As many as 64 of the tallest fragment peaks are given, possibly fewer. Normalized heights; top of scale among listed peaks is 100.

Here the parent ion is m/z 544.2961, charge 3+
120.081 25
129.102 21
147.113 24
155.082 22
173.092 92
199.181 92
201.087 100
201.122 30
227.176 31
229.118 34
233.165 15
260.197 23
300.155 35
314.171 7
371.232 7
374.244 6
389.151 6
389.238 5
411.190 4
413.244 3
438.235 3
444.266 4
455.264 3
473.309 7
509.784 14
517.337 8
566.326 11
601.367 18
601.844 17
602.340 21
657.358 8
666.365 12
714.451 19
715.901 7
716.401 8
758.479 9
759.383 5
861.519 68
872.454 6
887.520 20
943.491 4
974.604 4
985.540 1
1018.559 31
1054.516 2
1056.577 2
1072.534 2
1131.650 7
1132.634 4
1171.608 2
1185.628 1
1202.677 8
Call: AEVEAIMEQLKELK
Posterior probability: 0.99
Error: +1.0 ppm
Share of listed intensity explained: 63%
Backbone bonds with an ion: 11 of 13
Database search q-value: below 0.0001
Precursor neutral mass: 1629.866 Da
Fragment annotation: 129.102 (y1-H2O), 147.113 (y1), 173.092 (a2), 201.087 (b2), 201.122 (internal-EV-CO), 229.118 (internal-EV), 260.197 (y2), 300.155 (b3), 314.171 (internal-EAI), 371.232 (y3-H2O), 389.151 (internal-MEQ), 389.238 (y3), 411.190 (b4-H2O), 444.266 (y7++), 509.784 (y8++), 517.337 (y4), 566.326 (y9++), 601.844 (y10++), 602.340 (y10++ 13C), 657.358 (y11-H2O++), 666.365 (y11++), 715.901 (y12++), 716.401 (y12++ 13C), 758.479 (y6), 887.520 (y7), 1018.559 (y8), 1131.650 (y9), 1202.677 (y10)
Probable co-eluting peptide: LIFLQNVIK [z=2] - 227.176 (b2), 374.244 (b3), 473.309 (y4), 601.367 (y5), 714.451 (y6), 861.519 (y7), 974.604 (y8)

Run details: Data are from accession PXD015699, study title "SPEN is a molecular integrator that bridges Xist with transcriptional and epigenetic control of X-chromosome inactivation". The sample was taken from Mus musculus. Conditions of this sample: material: nuclear extract; extract: GFP-trap immunoprecipitate. Cleavage enzyme: trypsin. Instrument: Q Exactive HF-X; fragmentation: HCD.